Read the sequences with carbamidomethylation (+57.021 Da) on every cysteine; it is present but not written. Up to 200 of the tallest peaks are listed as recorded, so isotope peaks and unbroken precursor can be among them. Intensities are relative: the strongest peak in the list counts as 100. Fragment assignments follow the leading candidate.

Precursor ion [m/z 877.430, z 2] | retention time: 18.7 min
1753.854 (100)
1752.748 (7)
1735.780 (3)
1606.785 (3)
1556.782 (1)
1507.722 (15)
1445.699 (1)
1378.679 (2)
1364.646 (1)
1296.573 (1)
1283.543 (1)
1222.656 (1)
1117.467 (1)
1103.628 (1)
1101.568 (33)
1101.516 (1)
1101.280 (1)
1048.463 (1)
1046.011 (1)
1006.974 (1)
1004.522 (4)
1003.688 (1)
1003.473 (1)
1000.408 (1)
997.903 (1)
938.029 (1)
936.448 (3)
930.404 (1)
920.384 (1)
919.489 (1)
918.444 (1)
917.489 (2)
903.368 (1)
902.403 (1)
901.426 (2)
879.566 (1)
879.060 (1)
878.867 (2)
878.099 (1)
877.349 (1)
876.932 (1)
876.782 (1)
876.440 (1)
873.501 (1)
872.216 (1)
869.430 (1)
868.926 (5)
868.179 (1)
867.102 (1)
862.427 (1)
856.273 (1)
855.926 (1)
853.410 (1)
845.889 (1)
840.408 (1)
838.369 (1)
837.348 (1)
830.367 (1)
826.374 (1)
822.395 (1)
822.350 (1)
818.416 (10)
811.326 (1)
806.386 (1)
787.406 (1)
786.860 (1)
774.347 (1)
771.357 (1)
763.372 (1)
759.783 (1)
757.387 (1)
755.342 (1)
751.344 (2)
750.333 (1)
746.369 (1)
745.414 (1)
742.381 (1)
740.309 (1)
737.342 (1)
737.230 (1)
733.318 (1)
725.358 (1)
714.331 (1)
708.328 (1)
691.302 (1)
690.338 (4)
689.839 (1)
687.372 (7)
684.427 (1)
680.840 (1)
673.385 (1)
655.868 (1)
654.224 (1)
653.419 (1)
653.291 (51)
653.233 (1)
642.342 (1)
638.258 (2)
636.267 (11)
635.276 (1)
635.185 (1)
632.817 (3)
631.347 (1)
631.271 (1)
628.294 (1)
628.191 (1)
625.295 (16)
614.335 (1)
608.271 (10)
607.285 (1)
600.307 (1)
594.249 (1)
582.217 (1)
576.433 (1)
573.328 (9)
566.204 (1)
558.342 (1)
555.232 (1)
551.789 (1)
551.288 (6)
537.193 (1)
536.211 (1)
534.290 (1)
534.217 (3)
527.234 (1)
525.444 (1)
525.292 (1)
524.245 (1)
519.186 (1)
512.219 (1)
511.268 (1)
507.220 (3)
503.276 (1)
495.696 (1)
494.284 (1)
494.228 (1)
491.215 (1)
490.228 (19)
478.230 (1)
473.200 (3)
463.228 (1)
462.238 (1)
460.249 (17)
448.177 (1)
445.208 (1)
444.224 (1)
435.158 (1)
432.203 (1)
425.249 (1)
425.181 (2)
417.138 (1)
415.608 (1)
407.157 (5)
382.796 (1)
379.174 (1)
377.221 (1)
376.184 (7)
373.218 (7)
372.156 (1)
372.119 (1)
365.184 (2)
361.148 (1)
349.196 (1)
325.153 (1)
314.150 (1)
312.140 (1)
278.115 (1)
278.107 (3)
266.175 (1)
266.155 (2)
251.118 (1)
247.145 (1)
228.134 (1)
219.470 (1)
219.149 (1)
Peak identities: 373.22 is y3 +PTR, 460.25 is y4 +S, 573.33 is y5 +I, 687.37 is y6 +N, 818.42 is y7 +M, 917.49 is y8 +V, 1004.52 is y9 +S, 1101.57 is y10 +P, 551.29 is y10++, 632.82 is y11++ +Y, 1378.68 is y12 +N, 689.84 is y12++, 1507.72 is y13 +E, 1606.79 is y14 +V, 247.15 is b2 +FV, 376.18 is b3 +E, 490.23 is b4 +N, 653.29 is b5 +Y, 750.33 is b6 +P, 936.45 is b8 +SV, 680.84 is y12-H2O++, 473.20 is b4-NH3, 635.28 is b5-H2O, 636.27 is b5-NH3, 733.32 is b6-NH3, 918.44 is b8-H2O, 219.15 is a2, 625.30 is a5, 868.93 is p-NH3++, 1753.85 is p, 228.13 is int. NI, 278.12 is int. NY, 407.16 is int. ENY, 551.79 is y10++ isotope, 869.43 is p-NH3++ isotope
Putative IDs:
1. FVENYPSVMNISPTR	near certain, 99%
Modified residues: none
Molecular formula: C78H120N20O24S
Share of listed intensity explained: 73%
Source protein: Tetratricopeptide TPR_2 repeat protein (Amuc_0544, B2UP12)
Taxon: Akkermansia muciniphila
Observed mass: 1752.845 Da

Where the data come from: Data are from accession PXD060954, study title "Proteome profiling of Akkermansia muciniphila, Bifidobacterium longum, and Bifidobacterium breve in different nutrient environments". Organism of origin: Akkermansia muciniphila ATCC BAA-835. Recorded for this sample: strain: ATCC BAA-835; treatment: monoculture; medium: BHI base medium; material: cell pellet; time: 24 h. Cleavage enzyme: trypsin. Tandem mass spectra were obtained on timsTOF Pro.